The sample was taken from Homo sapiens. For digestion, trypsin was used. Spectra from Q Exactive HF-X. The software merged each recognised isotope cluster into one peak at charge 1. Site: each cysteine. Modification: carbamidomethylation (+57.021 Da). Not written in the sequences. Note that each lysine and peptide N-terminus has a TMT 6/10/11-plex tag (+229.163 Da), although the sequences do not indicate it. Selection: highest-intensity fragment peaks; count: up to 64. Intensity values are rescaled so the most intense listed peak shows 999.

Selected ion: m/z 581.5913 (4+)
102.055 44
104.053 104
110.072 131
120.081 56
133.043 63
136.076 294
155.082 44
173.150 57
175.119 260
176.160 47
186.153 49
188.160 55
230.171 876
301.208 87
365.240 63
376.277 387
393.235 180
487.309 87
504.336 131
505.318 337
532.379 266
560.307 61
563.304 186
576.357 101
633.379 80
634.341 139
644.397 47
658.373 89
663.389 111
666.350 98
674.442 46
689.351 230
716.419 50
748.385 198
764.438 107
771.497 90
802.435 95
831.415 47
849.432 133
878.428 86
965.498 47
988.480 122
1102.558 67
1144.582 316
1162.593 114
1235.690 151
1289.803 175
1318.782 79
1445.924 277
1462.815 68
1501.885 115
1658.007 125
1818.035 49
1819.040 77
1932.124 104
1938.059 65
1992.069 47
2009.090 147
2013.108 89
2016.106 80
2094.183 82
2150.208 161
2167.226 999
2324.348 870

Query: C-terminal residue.
Arginine, R.

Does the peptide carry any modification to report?
No, none.

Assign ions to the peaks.
175.119 → y1
532.379 → y2
1445.924 → y8
1658.007 → y10
1818.035 → y11
393.235 → b1
666.350 → b3
878.428 → b5
1235.690 → b6
1462.815 → b8
644.397 → y3-NH3
365.240 → a1
102.055 → imm E
133.043 → imm C(cam)
136.076 → imm Y
230.171 → tag ion
1819.040 → y11 13C

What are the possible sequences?
YICPDKINSIEKR
Est. probability: 99%

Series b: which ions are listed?
b1, b3, b5, b6 and b8.

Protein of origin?
E3 ubiquitin-protein ligase DTX3L (DTX3L, Q8TDB6), residues 248 to 260.

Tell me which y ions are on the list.
y1, y2, y8, y10 and y11.